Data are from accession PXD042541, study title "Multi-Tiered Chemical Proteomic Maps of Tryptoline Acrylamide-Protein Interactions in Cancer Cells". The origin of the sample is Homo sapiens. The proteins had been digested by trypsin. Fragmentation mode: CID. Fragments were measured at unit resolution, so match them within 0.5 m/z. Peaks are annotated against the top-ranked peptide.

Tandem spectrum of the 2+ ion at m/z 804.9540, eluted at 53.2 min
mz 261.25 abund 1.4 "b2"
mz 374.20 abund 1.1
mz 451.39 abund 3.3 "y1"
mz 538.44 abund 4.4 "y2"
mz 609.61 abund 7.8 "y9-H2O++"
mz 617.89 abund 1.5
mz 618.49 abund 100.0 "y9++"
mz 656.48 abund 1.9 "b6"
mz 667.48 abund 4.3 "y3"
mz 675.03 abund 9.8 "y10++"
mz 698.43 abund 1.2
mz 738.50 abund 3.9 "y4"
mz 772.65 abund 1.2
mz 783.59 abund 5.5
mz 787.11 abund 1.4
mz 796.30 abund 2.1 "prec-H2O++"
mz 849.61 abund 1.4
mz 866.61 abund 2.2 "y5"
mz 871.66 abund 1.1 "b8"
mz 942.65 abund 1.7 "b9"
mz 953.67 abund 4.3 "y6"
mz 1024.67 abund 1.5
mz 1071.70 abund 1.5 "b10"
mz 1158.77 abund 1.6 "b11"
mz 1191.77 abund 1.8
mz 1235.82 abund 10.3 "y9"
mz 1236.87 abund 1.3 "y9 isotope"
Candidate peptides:
* FLIPNASQAESK[TMTpro] (confidence 99%)
Modifications: a TMTpro tag on K12
Error: +5.6 ppm
Matched intensity: 91%
Bonds covered: 8 of 11
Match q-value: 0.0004
Species: Homo sapiens
Precursor neutral mass: 1607.893 Da